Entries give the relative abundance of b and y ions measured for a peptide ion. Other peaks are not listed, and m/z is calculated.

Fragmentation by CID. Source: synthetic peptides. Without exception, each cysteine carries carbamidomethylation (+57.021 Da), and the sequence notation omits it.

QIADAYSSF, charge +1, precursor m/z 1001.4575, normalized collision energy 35
peak(340.150, 3) <y3>;
peak(428.214, 11) <b4>;
peak(499.251, 29) <b5>;
peak(503.214, 12) <y4>;
peak(574.251, 6) <y5>;
peak(662.314, 82) <b6>;
peak(689.278, 18) <y6>;
peak(749.346, 65) <b7>;
peak(760.315, 38) <y7>;
peak(836.378, 100) <b8>;
peak(873.399, 3) <y8>

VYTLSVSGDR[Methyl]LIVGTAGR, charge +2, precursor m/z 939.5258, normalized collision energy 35
peak(303.178, 4) <y3>;
peak(364.187, 8) <b3>;
peak(404.225, 3) <y4>;
peak(461.247, 17) <y5>;
peak(477.271, 2) <b4>;
peak(478.804, 100) <y9++>;
peak(536.317, 1) <y10++>;
peak(560.315, 20) <y6>;
peak(564.303, 3) <b5>;
peak(564.828, 6) <y11++>;
peak(603.330, 2) <b11++>;
peak(608.344, 2) <y12++>;
peak(657.878, 5) <y13++>;
peak(663.371, 3) <b6>;
peak(673.399, 24) <y7>;
peak(701.394, 4) <y14++>;
peak(737.917, 1) <b14++>;
peak(750.403, 4) <b7>;
peak(757.936, 6) <y15++>;
peak(786.483, 31) <y8>;
peak(788.441, 2) <b15++>;
peak(807.425, 2) <b8>;
peak(808.460, 10) <y16++>;
peak(823.959, 3) <b16++>;
peak(852.470, 2) <b17++>;
peak(889.992, 9) <y17++>;
peak(922.452, 20) <b9>;
peak(956.600, 27) <y9>;
peak(1071.627, 3) <y10>;
peak(1092.568, 12) <b10>;
peak(1128.648, 1) <y11>;
peak(1205.652, 7) <b11>;
peak(1215.680, 3) <y12>;
peak(1314.749, 1) <y13>;
peak(1318.737, 22) <b12>;
peak(1401.781, 2) <y14>;
peak(1417.805, 22) <b13>;
peak(1474.826, 7) <b14>;
peak(1575.874, 5) <b15>;
peak(1646.911, 4) <b16>;
peak(1703.933, 15) <b17>

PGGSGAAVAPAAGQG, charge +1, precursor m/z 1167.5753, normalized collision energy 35
peak(427.194, 10) <b6>;
peak(498.231, 12) <b7>;
peak(500.246, 87) <y6>;
peak(571.283, 89) <y7>;
peak(597.299, 44) <b8>;
peak(668.336, 100) <b9>;
peak(670.352, 11) <y8>;
peak(741.389, 11) <y9>;
peak(765.389, 5) <b10>;
peak(812.426, 3) <y10>;
peak(836.426, 31) <b11>;
peak(869.448, 6) <y11>;
peak(907.463, 76) <b12>;
peak(956.480, 2) <y12>;
peak(964.485, 16) <b13>;
peak(1013.501, 17) <y13>;
peak(1070.522, 4) <y14>;
peak(1092.543, 81) <b14>

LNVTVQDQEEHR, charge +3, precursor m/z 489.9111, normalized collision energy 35
peak(175.119, 2) <y1>;
peak(228.134, 21) <b2>;
peak(327.203, 7) <b3>;
peak(407.178, 1) <y6++>;
peak(428.250, 2) <b4>;
peak(441.220, 2) <y3>;
peak(471.207, 12) <y7++>;
peak(520.741, 27) <y8++>;
peak(527.319, 1) <b5>;
peak(570.263, 10) <y4>;
peak(571.265, 61) <y9++>;
peak(620.799, 100) <y10++>;
peak(647.307, 3) <b11++>;
peak(655.377, 21) <b6>;
peak(677.821, 27) <y11++>

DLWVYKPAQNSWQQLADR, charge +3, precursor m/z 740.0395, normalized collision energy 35
peak(290.146, 8) <y2>;
peak(301.666, 1) <y5++>;
peak(361.183, 15) <y3>;
peak(365.696, 2) <y6++>;
peak(415.198, 2) <b3>;
peak(451.742, 1) <b7++>;
peak(458.735, 8) <y7++>;
peak(474.267, 16) <y4>;
peak(487.261, 2) <b8++>;
peak(502.251, 3) <y8++>;
peak(514.266, 3) <b4>;
peak(551.290, 7) <b9++>;
peak(559.273, 7) <y9++>;
peak(602.326, 24) <y5>;
peak(608.311, 8) <b10++>;
peak(623.302, 10) <y10++>;
peak(651.828, 10) <b11++>;
peak(658.821, 3) <y11++>;
peak(677.329, 4) <b5>;
peak(707.347, 100) <y12++>;
peak(730.384, 28) <y6>;
peak(744.867, 1) <b12++>;
peak(771.395, 4) <y13++>;
peak(805.424, 48) <b6>;
peak(808.896, 9) <b13++>;
peak(852.926, 2) <y14++>;
peak(872.926, 10) <b14++>;
peak(902.477, 8) <b7>;
peak(916.464, 20) <y7>;
peak(929.468, 6) <b15++>;
peak(964.986, 14) <b16++>;
peak(973.514, 10) <b8>;
peak(995.500, 1) <y16++>;
peak(1003.496, 15) <y8>;
peak(1022.500, 8) <b17++>;
peak(1101.573, 8) <b9>;
peak(1117.538, 8) <y9>;
peak(1215.616, 3) <b10>;
peak(1245.597, 1) <y10>;
peak(1302.648, 3) <b11>;
peak(1488.727, 1) <b12>

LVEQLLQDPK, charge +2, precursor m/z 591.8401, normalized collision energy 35
peak(213.160, 24) <b2>;
peak(244.166, 93) <y2>;
peak(300.671, 2) <y5++>;
peak(342.202, 13) <b3>;
peak(357.213, 10) <y6++>;
peak(359.193, 71) <y3>;
peak(421.243, 7) <y7++>;
peak(470.261, 31) <b4>;
peak(485.764, 44) <y8++>;
peak(487.251, 73) <y4>;
peak(535.298, 29) <y9++>;
peak(583.345, 95) <b5>;
peak(600.335, 83) <y5>;
peak(696.429, 57) <b6>;
peak(713.419, 51) <y6>;
peak(824.488, 63) <b7>;
peak(841.478, 44) <y7>;
peak(939.515, 76) <b8>;
peak(970.520, 100) <y8>;
peak(1036.567, 11) <b9>;
peak(1069.589, 4) <y9>

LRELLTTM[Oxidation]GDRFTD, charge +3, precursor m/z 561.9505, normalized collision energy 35
peak(235.092, 6) <y2>;
peak(355.659, 2) <y6++>;
peak(363.729, 4) <b6++>;
peak(382.161, 8) <y3>;
peak(414.253, 6) <b7++>;
peak(429.177, 17) <y7++>;
peak(479.700, 17) <y8++>;
peak(487.771, 17) <b8++>;
peak(512.319, 25) <b4>;
peak(516.281, 4) <b9++>;
peak(530.224, 9) <y9++>;
peak(538.262, 6) <y4>;
peak(586.766, 4) <y10++>;
peak(625.403, 11) <b5>;
peak(643.308, 4) <y11++>;
peak(651.845, 23) <b11++>;
peak(653.289, 9) <y5>;
peak(710.310, 40) <y6>;
peak(725.380, 43) <b12++>;
peak(726.451, 23) <b6>;
peak(775.903, 100) <b13++>;
peak(827.499, 8) <b7>;
peak(857.346, 15) <y7>

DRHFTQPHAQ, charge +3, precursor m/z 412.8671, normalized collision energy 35
peak(147.076, 21) <y1>;
peak(205.101, 3) <b3++>;
peak(218.114, 18) <y2>;
peak(226.616, 5) <y4++>;
peak(272.135, 7) <b2>;
peak(278.635, 11) <b4++>;
peak(329.159, 30) <b5++>;
peak(341.169, 5) <y6++>;
peak(355.172, 13) <y3>;
peak(393.188, 61) <b6++>;
peak(441.714, 3) <b7++>;
peak(452.225, 52) <y4>;
peak(483.233, 5) <y8++>;
peak(510.244, 100) <b8++>;
peak(545.763, 87) <b9++>;
peak(556.263, 11) <b4>;
peak(580.284, 15) <y5>;
peak(657.310, 5) <b5>;
peak(681.331, 11) <y6>;
peak(785.369, 13) <b6>

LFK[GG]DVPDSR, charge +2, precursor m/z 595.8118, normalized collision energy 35
peak(175.119, 1) <y1>;
peak(261.160, 7) <b2>;
peak(262.151, 70) <y2>;
peak(359.200, 1) <b5++>;
peak(377.178, 4) <y3>;
peak(465.240, 2) <b7++>;
peak(465.736, 68) <y7++>;
peak(474.231, 100) <y4>;
peak(503.298, 56) <b3>;
peak(539.270, 34) <y8++>;
peak(573.299, 34) <y5>;
peak(618.325, 14) <b4>;
peak(688.326, 70) <y6>;
peak(717.393, 68) <b5>;
peak(814.446, 1) <b6>;
peak(929.473, 38) <b7>;
peak(930.464, 43) <y7>;
peak(1016.505, 2) <b8>

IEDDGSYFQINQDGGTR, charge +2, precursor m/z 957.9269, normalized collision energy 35
peak(333.188, 2) <y3>;
peak(358.161, 1) <b3>;
peak(390.210, 16) <y4>;
peak(430.715, 1) <y8++>;
peak(473.188, 6) <b4>;
peak(494.744, 1) <y9++>;
peak(505.237, 17) <y5>;
peak(530.209, 2) <b5>;
peak(617.241, 7) <b6>;
peak(633.295, 16) <y6>;
peak(649.810, 3) <y11++>;
peak(747.338, 100) <y7>;
peak(779.350, 8) <y14++>;
peak(780.305, 13) <b7>;
peak(836.864, 11) <y15++>;
peak(860.422, 42) <y8>;
peak(901.385, 8) <y16++>;
peak(927.373, 18) <b8>;
peak(988.481, 46) <y9>;
peak(1055.432, 19) <b9>;
peak(1135.549, 53) <y10>;
peak(1168.516, 32) <b10>;
peak(1282.559, 7) <b11>;
peak(1298.612, 24) <y11>;
peak(1385.644, 6) <y12>;
peak(1410.617, 3) <b12>;
peak(1442.666, 12) <y13>;
peak(1525.644, 9) <b13>;
peak(1557.693, 3) <y14>;
peak(1582.666, 2) <b14>;
peak(1672.720, 3) <y15>;
peak(1740.735, 3) <b16>

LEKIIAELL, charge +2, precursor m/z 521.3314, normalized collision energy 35
peak(243.134, 16) <b2>;
peak(245.186, 46) <y2>;
peak(371.229, 6) <b3>;
peak(374.229, 13) <y3>;
peak(399.242, 10) <b7++>;
peak(445.266, 43) <y4>;
peak(455.784, 100) <b8++>;
peak(464.789, 3) <y8++>;
peak(484.313, 12) <b4>;
peak(558.350, 8) <y5>;
peak(597.397, 63) <b5>;
peak(668.434, 27) <b6>;
peak(671.434, 8) <y6>;
peak(797.477, 80) <b7>;
peak(799.529, 30) <y7>;
peak(910.561, 51) <b8>;
peak(928.571, 3) <y8>

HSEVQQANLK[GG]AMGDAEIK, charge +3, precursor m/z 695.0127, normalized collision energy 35
peak(225.098, 5) <b2>;
peak(260.197, 14) <y2>;
peak(291.138, 2) <b5++>;
peak(354.141, 4) <b3>;
peak(355.167, 6) <b6++>;
peak(382.186, 2) <y7++>;
peak(389.239, 3) <y3>;
peak(390.685, 6) <b7++>;
peak(447.707, 4) <b8++>;
peak(453.209, 16) <b4>;
peak(460.277, 19) <y4>;
peak(504.249, 24) <b9++>;
peak(538.774, 31) <y9++>;
peak(575.304, 9) <y5>;
peak(581.268, 20) <b5>;
peak(595.316, 30) <y10++>;
peak(625.318, 15) <b10++>;
peak(632.325, 45) <y6>;
peak(652.337, 27) <y11++>;
peak(660.836, 6) <b11++>;
peak(687.856, 1) <y12++>;
peak(709.326, 20) <b6>;
peak(726.357, 5) <b12++>;
peak(751.885, 4) <y13++>;
peak(754.867, 2) <b13++>;
peak(763.365, 55) <y7>;
peak(780.363, 26) <b7>;
peak(812.381, 14) <b14++>;
peak(815.914, 3) <y14++>;
peak(834.403, 100) <y8>;
peak(847.899, 2) <b15++>;
peak(865.449, 6) <y15++>;
peak(894.406, 32) <b8>;
peak(912.421, 29) <b16++>;
peak(929.970, 19) <y16++>;
peak(968.963, 6) <b17++>;
peak(973.486, 23) <y17++>;
peak(1007.490, 35) <b9>;
peak(1076.541, 24) <y9>;
peak(1189.625, 5) <y10>;
peak(1249.628, 1) <b10>;
peak(1303.667, 5) <y11>;
peak(1374.705, 2) <y12>

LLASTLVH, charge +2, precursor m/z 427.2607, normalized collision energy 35
peak(156.077, 3) <y1>;
peak(227.175, 42) <b2>;
peak(298.213, 7) <b3>;
peak(368.229, 2) <y3>;
peak(370.719, 2) <y7++>;
peak(385.245, 2) <b4>;
peak(469.277, 5) <y4>;
peak(556.309, 13) <y5>;
peak(627.346, 100) <y6>;
peak(698.445, 1) <b7>;
peak(740.430, 3) <y7>

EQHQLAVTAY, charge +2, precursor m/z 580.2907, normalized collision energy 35
peak(182.081, 17) <y1>;
peak(253.118, 22) <y2>;
peak(354.166, 56) <y3>;
peak(395.167, 2) <b3>;
peak(453.234, 15) <y4>;
peak(454.235, 15) <b8++>;
peak(489.754, 100) <b9++>;
peak(523.226, 2) <b4>;
peak(524.271, 7) <y5>;
peak(636.310, 8) <b5>;
peak(637.356, 3) <y6>;
peak(707.347, 18) <b6>;
peak(806.416, 95) <b7>;
peak(907.463, 21) <b8>;
peak(978.500, 11) <b9>